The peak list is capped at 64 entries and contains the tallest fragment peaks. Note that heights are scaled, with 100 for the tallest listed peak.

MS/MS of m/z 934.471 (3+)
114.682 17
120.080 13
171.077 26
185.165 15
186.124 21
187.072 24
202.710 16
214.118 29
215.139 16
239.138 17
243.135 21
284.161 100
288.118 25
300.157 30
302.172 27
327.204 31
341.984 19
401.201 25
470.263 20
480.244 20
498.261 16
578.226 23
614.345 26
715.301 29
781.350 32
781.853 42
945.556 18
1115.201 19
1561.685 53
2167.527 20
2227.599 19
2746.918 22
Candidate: STLVNVLTGELLPTTGEVYVHENC(+57.02)R (60%)
Measured neutral mass: 2800.391 Da
Interpreted peaks:
- b2-H2O, 171.077
- int(VN-CO), 186.124
- int(GE), 187.072
- int(VN), 214.118
- int(TL), 215.139
- b3-H2O, 284.161
- int(TGE), 288.118
- b3, 302.172
- int(LTGE), 401.201
- b5-NH3, 498.261
- y4, 578.226
- b6, 614.345
- y5, 715.301
- y13++, 781.350
- y13++ isotope, 781.853
- y13, 1561.685

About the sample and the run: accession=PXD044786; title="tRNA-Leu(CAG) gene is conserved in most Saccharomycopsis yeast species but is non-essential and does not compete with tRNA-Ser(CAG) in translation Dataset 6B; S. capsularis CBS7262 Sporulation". Source species: Saccharomycopsis capsularis. The study asks whether the tRNA-Leu(CAG) gene retained in Saccharomycopsis yeasts is used in translation, which would give Leu at CUG codons instead of the usual Ser. This dataset holds proteomes of sporulating Saccharomycopsis capsularis strain CBS7262 cells, analysed as fractionated peptides or whole cell lysate, to check the amino acid decoded at CUG sites. Digest: trypsin. The mass spectrometer used was Q Exactive, with HCD as the fragmentation method.